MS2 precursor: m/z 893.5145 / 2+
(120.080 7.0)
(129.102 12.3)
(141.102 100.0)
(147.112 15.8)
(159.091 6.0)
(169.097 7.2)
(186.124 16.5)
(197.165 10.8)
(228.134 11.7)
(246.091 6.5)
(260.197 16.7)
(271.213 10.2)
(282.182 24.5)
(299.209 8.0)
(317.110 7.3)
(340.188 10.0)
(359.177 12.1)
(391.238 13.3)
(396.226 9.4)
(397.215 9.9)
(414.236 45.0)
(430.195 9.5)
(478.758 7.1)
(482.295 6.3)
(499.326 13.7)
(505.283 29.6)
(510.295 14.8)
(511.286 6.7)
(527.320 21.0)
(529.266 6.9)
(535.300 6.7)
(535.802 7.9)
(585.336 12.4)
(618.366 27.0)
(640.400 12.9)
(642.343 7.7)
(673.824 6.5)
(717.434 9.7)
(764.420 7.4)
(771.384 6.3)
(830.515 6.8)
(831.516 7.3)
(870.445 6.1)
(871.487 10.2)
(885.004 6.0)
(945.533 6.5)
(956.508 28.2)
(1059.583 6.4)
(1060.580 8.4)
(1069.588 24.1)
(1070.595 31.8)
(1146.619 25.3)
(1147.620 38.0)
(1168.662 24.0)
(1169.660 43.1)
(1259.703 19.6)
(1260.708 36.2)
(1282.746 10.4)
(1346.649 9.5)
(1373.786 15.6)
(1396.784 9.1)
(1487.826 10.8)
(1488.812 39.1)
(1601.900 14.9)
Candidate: K[+57.0215]LDILSNDLVINMLK
ID confidence: 75%
Close rivals: [+57.0215]-KLDILSNDLVINMLK (confidence 15%)
The doubt is over which residue is modified.
Measured neutral mass: 1785.014 Da
Interpreted peaks for the first candidate: y1 147.11, y2 260.20, y3 391.24, y4 505.28, y5 618.37, y6 717.43, y7 830.52, y8 945.53, y9 1059.58, y10 1146.62, y11 1259.70, y13 1487.83, b2 299.21, b3 414.24, b4 527.32, b5 640.40, b8 956.51, b8(2+) 478.76, b9 1069.59, b9(2+) 535.30, b10 1168.66, y1-H2O 129.10, b2-NH3 282.18, b3-H2O 396.23, b3-NH3 397.22, b4-NH3 510.30, a2 271.21, a4 499.33, precursor-NH3(2+) 885.00, int. IN 228.13, int. NM 246.09, int. SND 317.11, int. INM 359.18, int. LSND 430.20, b9(2+) 13C 535.80, y9 13C 1060.58, b9 13C 1070.60

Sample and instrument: The biological source of the sample is Mus musculus. Sample conditions: material: liver; extract: carbamyl-lysine peptide immunoenrichment. Digested with trypsin. Acquisition: HCD on Orbitrap Fusion Lumos.